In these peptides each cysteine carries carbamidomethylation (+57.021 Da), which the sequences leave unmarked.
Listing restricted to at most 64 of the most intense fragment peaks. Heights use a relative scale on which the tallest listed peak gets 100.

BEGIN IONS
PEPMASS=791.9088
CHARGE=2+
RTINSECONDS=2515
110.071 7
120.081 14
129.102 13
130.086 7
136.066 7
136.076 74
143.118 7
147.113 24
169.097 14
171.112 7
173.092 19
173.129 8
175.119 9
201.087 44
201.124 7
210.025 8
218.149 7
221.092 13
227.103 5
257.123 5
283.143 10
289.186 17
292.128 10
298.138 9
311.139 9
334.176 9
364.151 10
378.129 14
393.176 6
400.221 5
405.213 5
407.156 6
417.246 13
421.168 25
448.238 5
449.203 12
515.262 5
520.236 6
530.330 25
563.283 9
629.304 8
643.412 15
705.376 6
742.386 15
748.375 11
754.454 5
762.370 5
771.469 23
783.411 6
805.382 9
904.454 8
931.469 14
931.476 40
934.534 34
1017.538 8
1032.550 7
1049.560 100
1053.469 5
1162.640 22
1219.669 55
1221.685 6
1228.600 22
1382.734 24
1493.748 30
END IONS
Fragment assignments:
y1-H2O	129.102
y1-NH3	130.086
imm. Y	136.076
int. GI-CO	143.118
y1	147.113
int. GI	171.112
a2	173.092
b2	201.087
y2-NH3	201.124
y2	218.149
int. YG	221.092
y3	289.186
int. YQ	292.128
int. YGI	334.176
b3	364.151
a4	393.176
y4-NH3	400.221
int. YQL	405.213
int. DYQ	407.156
y4	417.246
b4	421.168
int. YGID	449.203
int. IDYQ	520.236
y5	530.330
y6	643.412
y7-NH3	754.454
y7	771.469
y8	934.534
y9	1049.560
y10	1162.640
y11	1219.669
y12	1382.734
y13-H2O	1493.748
Sequence: AEYGIDYQLLQAAK (0.99)
Precursor error: -0.5 ppm
Intensity explained: 69%
Backbone bonds with an ion: 12 of 13
Neutral mass: 1581.803 Da
Order taken from the database: A1-E2

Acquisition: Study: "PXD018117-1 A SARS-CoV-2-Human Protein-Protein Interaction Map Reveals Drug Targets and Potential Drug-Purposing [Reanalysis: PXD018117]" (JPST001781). Enzyme used for proteolysis: trypsin. Spectra were acquired on Q Exactive Plus.